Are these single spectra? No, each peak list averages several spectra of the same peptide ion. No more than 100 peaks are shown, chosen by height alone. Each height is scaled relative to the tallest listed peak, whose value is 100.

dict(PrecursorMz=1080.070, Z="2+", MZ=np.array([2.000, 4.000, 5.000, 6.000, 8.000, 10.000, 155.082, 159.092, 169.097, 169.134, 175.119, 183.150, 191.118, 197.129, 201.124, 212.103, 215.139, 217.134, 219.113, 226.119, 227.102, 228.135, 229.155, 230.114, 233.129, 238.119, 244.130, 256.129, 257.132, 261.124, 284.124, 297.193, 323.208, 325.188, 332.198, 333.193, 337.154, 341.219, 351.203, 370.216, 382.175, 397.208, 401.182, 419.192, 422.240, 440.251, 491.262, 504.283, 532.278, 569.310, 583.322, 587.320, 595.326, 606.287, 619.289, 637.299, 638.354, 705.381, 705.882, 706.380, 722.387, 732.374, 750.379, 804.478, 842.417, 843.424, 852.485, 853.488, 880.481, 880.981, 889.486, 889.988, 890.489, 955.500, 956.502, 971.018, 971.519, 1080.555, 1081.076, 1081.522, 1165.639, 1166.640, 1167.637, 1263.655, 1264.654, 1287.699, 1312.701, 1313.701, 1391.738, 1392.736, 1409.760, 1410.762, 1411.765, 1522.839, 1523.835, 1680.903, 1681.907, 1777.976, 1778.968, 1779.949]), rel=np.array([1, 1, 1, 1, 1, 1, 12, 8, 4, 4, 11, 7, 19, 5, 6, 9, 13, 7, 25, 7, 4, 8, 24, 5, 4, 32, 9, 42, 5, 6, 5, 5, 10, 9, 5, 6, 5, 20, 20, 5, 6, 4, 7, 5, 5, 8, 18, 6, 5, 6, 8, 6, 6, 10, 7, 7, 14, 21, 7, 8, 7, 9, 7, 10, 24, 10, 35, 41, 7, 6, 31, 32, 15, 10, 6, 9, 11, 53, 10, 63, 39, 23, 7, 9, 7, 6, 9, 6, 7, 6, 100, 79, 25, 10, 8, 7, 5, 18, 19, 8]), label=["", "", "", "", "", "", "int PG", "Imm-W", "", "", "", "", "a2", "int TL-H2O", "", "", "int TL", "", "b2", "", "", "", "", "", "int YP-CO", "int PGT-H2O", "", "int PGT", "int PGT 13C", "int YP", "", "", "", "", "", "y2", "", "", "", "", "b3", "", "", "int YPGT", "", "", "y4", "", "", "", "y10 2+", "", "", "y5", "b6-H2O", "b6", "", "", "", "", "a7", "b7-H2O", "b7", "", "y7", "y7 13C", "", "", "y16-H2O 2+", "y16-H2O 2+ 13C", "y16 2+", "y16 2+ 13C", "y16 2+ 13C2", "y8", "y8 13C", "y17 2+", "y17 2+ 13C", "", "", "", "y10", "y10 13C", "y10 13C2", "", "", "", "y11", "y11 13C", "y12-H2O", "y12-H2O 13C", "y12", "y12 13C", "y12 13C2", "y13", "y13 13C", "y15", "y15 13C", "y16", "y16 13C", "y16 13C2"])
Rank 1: AFYPGTLPFPLLHVDTGWK - 0.99
Formula: C107H151N23O25; Backbone bonds with an ion: 12 of 18; Source protein: Sulfate adenylyltransferase subunit 2 (cysD, P21156); Position in protein: 50-68; Species: Escherichia coli

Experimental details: The sample was taken from Escherichia coli. Ion dissociation was performed by HCD.